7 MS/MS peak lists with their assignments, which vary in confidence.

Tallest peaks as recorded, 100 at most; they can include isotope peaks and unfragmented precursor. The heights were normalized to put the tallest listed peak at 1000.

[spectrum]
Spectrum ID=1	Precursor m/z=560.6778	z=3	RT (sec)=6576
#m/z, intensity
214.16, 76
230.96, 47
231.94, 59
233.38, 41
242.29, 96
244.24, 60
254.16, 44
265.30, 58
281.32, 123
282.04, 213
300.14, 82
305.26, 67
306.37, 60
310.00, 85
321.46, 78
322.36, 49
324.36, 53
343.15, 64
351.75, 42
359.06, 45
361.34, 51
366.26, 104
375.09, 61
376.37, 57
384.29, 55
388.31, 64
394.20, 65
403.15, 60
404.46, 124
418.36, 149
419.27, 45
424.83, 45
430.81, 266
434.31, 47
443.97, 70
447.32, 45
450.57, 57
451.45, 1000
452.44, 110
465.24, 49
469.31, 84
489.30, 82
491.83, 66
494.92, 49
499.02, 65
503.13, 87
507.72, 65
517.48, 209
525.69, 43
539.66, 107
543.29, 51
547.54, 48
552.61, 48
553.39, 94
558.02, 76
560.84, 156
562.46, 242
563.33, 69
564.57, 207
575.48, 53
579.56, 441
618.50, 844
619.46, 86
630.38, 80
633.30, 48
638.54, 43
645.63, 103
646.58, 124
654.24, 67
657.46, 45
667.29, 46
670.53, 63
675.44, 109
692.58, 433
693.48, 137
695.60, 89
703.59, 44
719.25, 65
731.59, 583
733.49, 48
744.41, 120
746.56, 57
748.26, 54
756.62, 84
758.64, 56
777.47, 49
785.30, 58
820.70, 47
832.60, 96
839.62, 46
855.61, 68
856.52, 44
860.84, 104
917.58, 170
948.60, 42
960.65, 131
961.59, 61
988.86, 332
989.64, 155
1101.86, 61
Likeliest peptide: [TMTpro]-LAELEGALQK[TMTpro] (confidence 99%)
Intensity explained: 44%
Measured neutral mass: 1679.012 Da
Annotated peaks:
- 451.45: y(1)
- 579.56: y(2)
- 692.58: y(3)
- 820.70: y(5)
- 418.36: b(1)
- 489.30: b(2)
- 618.50: b(3)
- 310.00: b(3)++
- 731.59: b(4)
- 430.81: b(5)++
- 917.58: b(6)
- 988.86: b(7)
- 494.92: b(7)++
- 1101.86: b(8)
- 746.56: y(4)-NH3
- 419.27: b(1) isotope
- 452.44: y(1) isotope
- 619.46: b(3) isotope
- 693.48: y(3) isotope

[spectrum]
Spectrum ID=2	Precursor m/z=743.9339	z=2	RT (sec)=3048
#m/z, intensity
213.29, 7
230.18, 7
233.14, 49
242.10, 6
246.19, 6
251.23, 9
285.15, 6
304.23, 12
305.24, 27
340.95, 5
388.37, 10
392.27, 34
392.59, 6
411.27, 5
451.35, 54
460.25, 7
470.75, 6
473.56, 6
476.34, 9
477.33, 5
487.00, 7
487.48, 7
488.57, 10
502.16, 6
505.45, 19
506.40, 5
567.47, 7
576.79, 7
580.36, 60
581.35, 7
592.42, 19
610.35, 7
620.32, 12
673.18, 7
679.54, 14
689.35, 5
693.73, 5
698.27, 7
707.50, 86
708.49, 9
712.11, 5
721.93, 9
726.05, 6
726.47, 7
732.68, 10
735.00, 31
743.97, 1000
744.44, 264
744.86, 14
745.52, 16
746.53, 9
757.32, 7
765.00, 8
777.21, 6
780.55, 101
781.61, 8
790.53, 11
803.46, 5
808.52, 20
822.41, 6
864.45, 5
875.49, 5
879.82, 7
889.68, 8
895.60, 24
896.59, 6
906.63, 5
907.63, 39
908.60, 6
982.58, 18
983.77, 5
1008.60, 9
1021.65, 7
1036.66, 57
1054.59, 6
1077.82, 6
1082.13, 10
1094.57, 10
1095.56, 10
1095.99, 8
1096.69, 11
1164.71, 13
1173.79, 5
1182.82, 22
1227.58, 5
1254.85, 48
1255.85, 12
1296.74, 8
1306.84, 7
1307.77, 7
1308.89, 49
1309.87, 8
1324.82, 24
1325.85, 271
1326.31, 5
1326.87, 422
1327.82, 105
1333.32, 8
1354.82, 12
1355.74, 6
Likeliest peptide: [TMTpro]-SLSDTVEK[TMTpro] (confidence 99%)
Intensity explained: 19%
From protein: Dynactin subunit 1 (DCTN1, Q14203)
Measured neutral mass: 1485.853 Da
Annotated peaks:
- 451.35: y(1)
- 580.36: y(2)
- 679.54: y(3)
- 780.55: y(4)
- 895.60: y(5)
- 982.58: y(6)
- 392.27: b(1)
- 505.45: b(2)
- 592.42: b(3)
- 707.50: b(4)
- 808.52: b(5)
- 907.63: b(6)
- 1036.66: b(7)
- 790.53: b(5)-H2O
- 889.68: b(6)-H2O
- 1008.60: a(7)
- 735.00: parent-H2O++
- 506.40: b(2) isotope
- 581.35: y(2) isotope
- 708.49: b(4) isotope
- 781.61: y(4) isotope
- 896.59: y(5) isotope
- 908.60: b(6) isotope
- 983.77: y(6) isotope

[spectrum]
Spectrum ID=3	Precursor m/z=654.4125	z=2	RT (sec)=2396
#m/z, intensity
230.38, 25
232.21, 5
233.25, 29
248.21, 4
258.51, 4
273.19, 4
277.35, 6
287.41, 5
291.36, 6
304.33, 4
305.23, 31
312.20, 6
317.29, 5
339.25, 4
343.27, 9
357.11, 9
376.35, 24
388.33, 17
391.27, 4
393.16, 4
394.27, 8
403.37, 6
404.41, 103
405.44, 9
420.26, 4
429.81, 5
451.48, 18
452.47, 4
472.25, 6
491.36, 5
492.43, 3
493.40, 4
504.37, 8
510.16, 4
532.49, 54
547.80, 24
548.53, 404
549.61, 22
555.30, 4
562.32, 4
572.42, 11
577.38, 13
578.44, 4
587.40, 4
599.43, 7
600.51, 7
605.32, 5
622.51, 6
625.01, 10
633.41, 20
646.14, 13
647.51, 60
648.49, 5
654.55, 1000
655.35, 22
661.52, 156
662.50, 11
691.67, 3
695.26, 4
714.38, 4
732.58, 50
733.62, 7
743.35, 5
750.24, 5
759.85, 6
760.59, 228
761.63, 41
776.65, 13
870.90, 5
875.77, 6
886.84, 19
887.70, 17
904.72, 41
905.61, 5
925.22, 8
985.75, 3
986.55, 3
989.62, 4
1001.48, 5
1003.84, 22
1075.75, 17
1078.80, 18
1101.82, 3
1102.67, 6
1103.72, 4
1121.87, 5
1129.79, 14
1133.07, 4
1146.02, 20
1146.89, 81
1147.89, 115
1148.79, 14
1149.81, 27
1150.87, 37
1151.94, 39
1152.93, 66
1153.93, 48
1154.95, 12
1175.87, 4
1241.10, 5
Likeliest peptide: [TMTpro]-IGGDLPK[TMTpro] (confidence 70%) or none of these (confidence 30%)
Measured neutral mass: 1306.810 Da
Annotated peaks:
- 451.48: y(1)
- 548.53: y(2)
- 661.52: y(3)
- 776.65: y(4)
- 532.49: b(3)
- 647.51: b(4)
- 760.59: b(5)
- 732.58: a(5)
- 452.47: y(1) isotope
- 549.61: y(2) isotope
- 648.49: b(4) isotope
- 662.50: y(3) isotope
- 761.63: b(5) isotope

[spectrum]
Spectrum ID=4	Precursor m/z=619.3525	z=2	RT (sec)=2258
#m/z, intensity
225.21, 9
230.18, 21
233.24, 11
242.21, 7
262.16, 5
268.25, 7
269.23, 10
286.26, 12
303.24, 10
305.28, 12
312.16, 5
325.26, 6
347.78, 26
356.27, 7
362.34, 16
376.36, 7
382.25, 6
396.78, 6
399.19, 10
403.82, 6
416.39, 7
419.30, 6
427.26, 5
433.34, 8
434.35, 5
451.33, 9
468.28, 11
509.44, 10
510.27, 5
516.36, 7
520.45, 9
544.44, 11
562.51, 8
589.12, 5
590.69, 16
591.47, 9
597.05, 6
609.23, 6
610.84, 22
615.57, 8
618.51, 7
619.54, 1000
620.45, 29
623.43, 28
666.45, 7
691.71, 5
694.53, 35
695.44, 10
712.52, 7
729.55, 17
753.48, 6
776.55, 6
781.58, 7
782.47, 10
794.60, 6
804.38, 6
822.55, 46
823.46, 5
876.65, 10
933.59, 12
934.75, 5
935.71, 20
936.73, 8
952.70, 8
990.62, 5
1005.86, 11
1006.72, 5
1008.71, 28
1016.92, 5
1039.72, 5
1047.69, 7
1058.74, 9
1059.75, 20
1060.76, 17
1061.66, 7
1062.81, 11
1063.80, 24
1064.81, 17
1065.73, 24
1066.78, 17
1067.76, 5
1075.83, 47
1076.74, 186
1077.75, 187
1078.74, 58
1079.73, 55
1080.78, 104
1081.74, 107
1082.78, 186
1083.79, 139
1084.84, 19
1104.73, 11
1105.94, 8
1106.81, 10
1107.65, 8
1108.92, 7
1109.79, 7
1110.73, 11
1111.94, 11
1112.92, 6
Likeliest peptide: [TMTpro]-GFNAQLQR (confidence 90%)
Intensity explained: 10%
From protein: Laminin subunit beta-3 (LAMB3, Q13751)
Measured neutral mass: 1236.690 Da
Annotated peaks:
- 303.24: y(2)
- 416.39: y(3)
- 544.44: y(4)
- 615.57: y(5)
- 729.55: y(6)
- 876.65: y(7)
- 362.34: b(1)
- 509.44: b(2)
- 623.43: b(3)
- 694.53: b(4)
- 822.55: b(5)
- 935.71: b(6)
- 1063.80: b(7)
- 286.26: y(2)-NH3
- 712.52: y(6)-NH3
- 794.60: a(5)
- 695.44: b(4) isotope
- 823.46: b(5) isotope
- 936.73: b(6) isotope
- 1064.81: b(7) isotope

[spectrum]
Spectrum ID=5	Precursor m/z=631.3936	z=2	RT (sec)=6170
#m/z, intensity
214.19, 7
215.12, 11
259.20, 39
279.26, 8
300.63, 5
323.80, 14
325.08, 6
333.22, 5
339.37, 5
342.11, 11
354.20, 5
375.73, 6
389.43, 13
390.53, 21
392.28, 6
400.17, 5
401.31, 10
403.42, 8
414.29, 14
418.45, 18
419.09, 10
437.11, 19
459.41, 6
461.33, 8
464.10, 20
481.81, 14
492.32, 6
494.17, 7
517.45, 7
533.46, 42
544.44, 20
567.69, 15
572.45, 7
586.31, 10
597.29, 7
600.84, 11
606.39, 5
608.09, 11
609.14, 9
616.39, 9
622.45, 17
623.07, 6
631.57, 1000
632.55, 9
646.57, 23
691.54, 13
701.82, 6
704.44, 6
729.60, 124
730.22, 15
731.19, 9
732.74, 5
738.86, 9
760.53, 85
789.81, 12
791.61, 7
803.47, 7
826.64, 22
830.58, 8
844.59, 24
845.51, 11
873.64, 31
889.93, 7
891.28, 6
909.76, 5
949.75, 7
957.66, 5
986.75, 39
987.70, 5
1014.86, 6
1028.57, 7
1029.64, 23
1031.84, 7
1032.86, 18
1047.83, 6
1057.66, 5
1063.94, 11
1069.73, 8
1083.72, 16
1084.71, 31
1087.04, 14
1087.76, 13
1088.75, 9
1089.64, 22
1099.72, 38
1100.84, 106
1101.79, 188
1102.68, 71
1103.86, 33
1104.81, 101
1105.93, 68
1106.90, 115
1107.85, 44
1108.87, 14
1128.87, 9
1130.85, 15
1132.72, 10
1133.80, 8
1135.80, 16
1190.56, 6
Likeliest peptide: [TMTpro]-IDLNLLTR (confidence 99%)
Intensity explained: 18%
From protein: AF4/FMR2 family member 4 (AFF4, Q9UHB7)
Measured neutral mass: 1260.773 Da
Annotated peaks:
- 389.43: y(3)
- 729.60: y(6)
- 844.59: y(7)
- 418.45: b(1)
- 533.46: b(2)
- 646.57: b(3)
- 760.53: b(4)
- 873.64: b(5)
- 986.75: b(6)
- 1087.76: b(7)
- 259.20: y(2)-NH3
- 826.64: y(7)-H2O
- 1069.73: b(7)-H2O
- 390.53: a(1)
- 622.45: parent-H2O++
- 845.51: y(7) isotope
- 987.70: b(6) isotope
- 1088.75: b(7) isotope

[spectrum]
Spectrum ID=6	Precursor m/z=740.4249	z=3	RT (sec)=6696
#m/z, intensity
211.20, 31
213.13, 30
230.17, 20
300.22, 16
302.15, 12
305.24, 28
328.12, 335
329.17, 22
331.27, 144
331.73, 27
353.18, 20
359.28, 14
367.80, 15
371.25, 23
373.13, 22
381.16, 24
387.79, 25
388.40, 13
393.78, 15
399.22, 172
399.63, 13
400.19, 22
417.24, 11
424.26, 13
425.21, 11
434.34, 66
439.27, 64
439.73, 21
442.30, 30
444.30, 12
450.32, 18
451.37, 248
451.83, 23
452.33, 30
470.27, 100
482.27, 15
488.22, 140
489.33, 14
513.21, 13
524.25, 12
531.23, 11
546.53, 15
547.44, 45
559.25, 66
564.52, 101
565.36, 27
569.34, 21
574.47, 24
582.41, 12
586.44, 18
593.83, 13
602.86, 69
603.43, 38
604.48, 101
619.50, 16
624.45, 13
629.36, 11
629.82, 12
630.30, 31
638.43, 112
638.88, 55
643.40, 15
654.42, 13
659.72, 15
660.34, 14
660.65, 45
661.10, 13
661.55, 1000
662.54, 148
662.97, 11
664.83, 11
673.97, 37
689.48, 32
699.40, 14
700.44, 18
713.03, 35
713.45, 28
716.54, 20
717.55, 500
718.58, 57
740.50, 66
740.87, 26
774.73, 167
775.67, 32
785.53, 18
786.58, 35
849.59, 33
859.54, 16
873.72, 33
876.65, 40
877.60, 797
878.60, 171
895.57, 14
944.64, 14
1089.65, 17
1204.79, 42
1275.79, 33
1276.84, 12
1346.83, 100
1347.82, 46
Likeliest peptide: [TMTpro]-ELGIC[Carbamidomethyl]PDDAAVIPIK[TMTpro] (confidence 99%)
Intensity explained: 63%
From protein: Prolactin-inducible protein (PIP, P12273)
Measured neutral mass: 2218.253 Da
Annotated peaks:
- 451.37: y(1)
- 564.52: y(2)
- 661.55: y(3)
- 331.27: y(3)++
- 774.73: y(4)
- 873.72: y(5)
- 434.34: b(1)
- 604.48: b(3)
- 717.55: b(4)
- 877.60: b(5)
- 1204.79: b(8)
- 602.86: b(8)++
- 1275.79: b(9)
- 638.43: b(9)++
- 1346.83: b(10)
- 673.97: b(10)++
- 849.59: a(5)
- 565.36: y(2) isotope
- 662.54: y(3) isotope
- 718.58: b(4) isotope
- 775.67: y(4) isotope
- 878.60: b(5) isotope
- 1276.84: b(9) isotope
- 1347.82: b(10) isotope

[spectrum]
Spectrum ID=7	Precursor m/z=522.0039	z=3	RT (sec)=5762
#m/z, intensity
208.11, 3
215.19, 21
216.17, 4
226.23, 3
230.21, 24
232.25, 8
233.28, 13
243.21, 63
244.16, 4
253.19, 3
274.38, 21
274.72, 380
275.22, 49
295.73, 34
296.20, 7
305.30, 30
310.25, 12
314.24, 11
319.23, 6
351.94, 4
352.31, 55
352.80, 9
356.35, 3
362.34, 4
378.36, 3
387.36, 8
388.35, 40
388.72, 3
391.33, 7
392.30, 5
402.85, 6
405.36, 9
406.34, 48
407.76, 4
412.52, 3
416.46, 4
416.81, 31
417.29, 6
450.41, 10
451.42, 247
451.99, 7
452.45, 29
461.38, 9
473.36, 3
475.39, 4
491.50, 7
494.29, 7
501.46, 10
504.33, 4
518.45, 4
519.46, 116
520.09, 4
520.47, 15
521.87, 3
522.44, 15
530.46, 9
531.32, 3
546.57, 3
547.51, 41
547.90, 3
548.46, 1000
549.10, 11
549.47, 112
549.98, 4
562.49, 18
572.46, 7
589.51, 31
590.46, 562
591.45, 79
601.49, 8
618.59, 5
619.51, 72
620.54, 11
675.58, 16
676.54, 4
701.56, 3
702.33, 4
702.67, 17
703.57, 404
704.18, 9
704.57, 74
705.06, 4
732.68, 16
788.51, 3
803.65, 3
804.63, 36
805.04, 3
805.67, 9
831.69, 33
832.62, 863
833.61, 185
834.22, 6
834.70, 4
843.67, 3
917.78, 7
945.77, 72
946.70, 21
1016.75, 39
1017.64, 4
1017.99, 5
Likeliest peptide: [TMTpro]-TLALELAPK[TMTpro] (confidence 99%)
Intensity explained: 80%
From protein: Dehydrogenase/reductase SDR family member 2, mitochondrial (DHRS2, Q13268)
Measured neutral mass: 1562.990 Da
Annotated peaks:
- 451.42: y(1)
- 548.46: y(2)
- 274.72: y(2)++
- 619.51: y(3)
- 406.34: b(1)
- 519.46: b(2)
- 590.46: b(3)
- 703.57: b(4)
- 352.31: b(4)++
- 832.62: b(5)
- 416.81: b(5)++
- 945.77: b(6)
- 1016.75: b(7)
- 591.45: b(3) isotope
- 620.54: y(3) isotope
- 833.61: b(5) isotope
- 946.70: b(6) isotope
- 1017.64: b(7) isotope

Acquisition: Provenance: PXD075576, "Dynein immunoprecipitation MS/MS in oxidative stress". Species sampled: Homo sapiens. Proteins were subjected to digestion with trypsin. Mass spectrometer Orbitrap Eclipse, fragmentation HCD. The fragment scans are low resolution (about ±0.5 m/z).